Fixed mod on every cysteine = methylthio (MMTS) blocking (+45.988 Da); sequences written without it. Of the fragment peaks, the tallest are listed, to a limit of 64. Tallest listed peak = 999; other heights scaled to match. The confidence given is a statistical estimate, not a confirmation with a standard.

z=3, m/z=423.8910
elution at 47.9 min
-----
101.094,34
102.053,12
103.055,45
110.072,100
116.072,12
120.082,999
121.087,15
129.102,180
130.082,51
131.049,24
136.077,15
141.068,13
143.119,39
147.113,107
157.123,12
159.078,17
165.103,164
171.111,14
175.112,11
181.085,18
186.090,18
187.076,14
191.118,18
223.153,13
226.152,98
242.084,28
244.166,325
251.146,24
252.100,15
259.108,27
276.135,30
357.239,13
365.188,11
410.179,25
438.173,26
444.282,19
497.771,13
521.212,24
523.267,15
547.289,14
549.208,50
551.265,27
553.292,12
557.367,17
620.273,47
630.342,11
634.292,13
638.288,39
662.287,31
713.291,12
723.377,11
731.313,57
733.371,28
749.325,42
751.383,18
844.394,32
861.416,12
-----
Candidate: FQGENHLSIPK (0.99)
Formula: C57H88N16O17 | Calculated monoisotopic mass: 1268.6513 Da | Mass error: -0.1 ppm | Intensity explained: 60% | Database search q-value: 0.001
Ion assignments: 147.113 [y1]; 244.166 [y2]; 444.282 [y4]; 557.367 [y5]; 497.771 [y9 2+]; 276.135 [b2]; 129.102 [y1-H2O]; 553.292 [y10-NH3 2+]; 259.108 [b2-NH3]; 438.173 [GENH internal]; 110.072 [immonium H]; 120.082 [immonium F]; 121.087 [immonium F isotope]

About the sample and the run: Taxonomy: Solanum tuberosum. Digestion of the proteins employed trypsin. Instrument = Q Exactive.